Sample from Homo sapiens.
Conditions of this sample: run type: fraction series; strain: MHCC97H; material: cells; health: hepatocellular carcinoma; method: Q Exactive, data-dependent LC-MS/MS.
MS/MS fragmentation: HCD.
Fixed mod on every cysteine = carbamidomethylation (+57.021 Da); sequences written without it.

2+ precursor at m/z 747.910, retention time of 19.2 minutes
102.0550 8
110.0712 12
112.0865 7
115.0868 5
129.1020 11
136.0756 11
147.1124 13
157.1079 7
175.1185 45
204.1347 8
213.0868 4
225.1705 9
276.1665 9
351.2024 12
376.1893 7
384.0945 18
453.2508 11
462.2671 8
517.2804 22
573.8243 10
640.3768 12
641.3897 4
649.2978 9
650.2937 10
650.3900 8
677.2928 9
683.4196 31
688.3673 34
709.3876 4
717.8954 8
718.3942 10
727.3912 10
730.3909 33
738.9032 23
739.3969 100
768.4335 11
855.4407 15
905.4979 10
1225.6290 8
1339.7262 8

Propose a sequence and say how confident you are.
RLLQEQHQLSSR
Confidence: high

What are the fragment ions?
{"E immonium": 102.0550, "H immonium": 110.0712, "R-NH3 immonium": 112.0865, "y1-H2O": 157.1079, "y1": 175.1185, "b7²⁺": 453.2508, "y4": 462.2671, "b8²⁺": 517.2804, "b9²⁺": 573.8243, "b5": 640.3768, "y6": 727.3912, "parent-H2O²⁺": 738.9032, "parent-NH3²⁺": 739.3969, "b6": 768.4335, "y7": 855.4407, "b7": 905.4979, "y10": 1225.6290}

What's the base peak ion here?
At m/z 739.3969: parent-NH3²⁺, corresponding to the whole peptide after loss of ammonia.

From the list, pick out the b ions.
b5, b6, b7, b8 and b9.